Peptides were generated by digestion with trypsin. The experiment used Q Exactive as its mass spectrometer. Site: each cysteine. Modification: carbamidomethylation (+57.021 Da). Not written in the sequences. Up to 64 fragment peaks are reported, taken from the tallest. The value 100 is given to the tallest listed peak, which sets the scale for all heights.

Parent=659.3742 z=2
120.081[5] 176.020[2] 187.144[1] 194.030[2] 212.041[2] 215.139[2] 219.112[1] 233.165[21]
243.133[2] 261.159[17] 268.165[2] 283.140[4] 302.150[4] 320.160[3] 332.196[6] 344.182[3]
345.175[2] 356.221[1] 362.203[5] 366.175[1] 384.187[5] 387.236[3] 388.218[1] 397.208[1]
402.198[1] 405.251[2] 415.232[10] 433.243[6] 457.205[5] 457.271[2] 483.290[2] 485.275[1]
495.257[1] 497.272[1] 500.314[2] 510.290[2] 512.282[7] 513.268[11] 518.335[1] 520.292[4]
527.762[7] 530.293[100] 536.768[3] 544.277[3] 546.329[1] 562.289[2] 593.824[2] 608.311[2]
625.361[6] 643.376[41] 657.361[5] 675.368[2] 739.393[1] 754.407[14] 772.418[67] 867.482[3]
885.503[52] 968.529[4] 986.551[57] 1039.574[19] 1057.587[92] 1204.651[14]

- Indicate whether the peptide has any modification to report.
  No modifications to list.

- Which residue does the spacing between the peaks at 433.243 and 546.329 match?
  A residue mass of 113.084, that of leucine or isoleucine (L/I), matches the observed gap of 113.086.

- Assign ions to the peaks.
  362.20: y3
530.29: y5
643.38: y6
772.42: y7
986.55: y9
1057.59: y10
1204.65: y11
261.16: b2
332.20: b3
433.24: b4
546.33: b5
675.37: b6
885.50: b8
345.18: y3-NH3
512.28: y5-H2O
513.27: y5-NH3
625.36: y6-H2O
754.41: y7-H2O
1039.57: y10-H2O
520.29: y10-H2O++
593.82: y11-H2O++
415.23: b4-H2O
657.36: b6-H2O
233.17: a2
405.25: a4
518.34: a5
187.14: internal TL-CO
215.14: internal TL
219.11: internal FA
243.13: internal LE
283.14: internal PAN
302.15: internal FAT-H2O
320.16: internal FAT
344.18: internal TLE
384.19: internal PANT
120.08: imm. F

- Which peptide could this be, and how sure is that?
  IFATLELPANTK
Match probability: 99%